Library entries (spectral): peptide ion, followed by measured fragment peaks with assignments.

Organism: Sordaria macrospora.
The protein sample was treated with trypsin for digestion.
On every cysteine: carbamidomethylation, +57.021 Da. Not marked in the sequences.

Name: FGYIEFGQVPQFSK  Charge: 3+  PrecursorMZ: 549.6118
m=120.081 h=371 immonium F
m=129.066 h=36
m=129.102 h=55 y1-18
m=130.087 h=24 y1-17
m=136.076 h=211 immonium Y
m=147.113 h=60 y1
m=175.119 h=27
m=177.102 h=47 a2
m=186.087 h=114 internal GQ
m=200.140 h=42
m=205.097 h=70 b2
m=226.118 h=211 internal PQ
m=234.144 h=43 y2
m=243.133 h=34 internal IE
m=249.159 h=43
m=272.171 h=81
m=276.133 h=42 internal QF
m=303.666 h=69 y5^2
m=323.139 h=34
m=333.155 h=72 internal FGQ
m=334.177 h=25 internal GYI
m=368.160 h=167 b3
m=373.188 h=103 internal PQF
m=381.213 h=211 y3
m=453.249 h=45 a4
m=460.217 h=41 internal PQFS
m=481.242 h=46 b4
m=492.246 h=62 y4-17
m=509.272 h=63 y4
m=571.289 h=38
m=582.291 h=31 a5
m=588.309 h=38 y5-18
m=592.278 h=22 b5-18
m=606.325 h=999 y5
m=610.286 h=126 b5
m=705.393 h=143 y6
m=757.347 h=47
m=831.398 h=36
m=925.418 h=25
m=942.438 h=53 b8
Assignment confidence: 0.99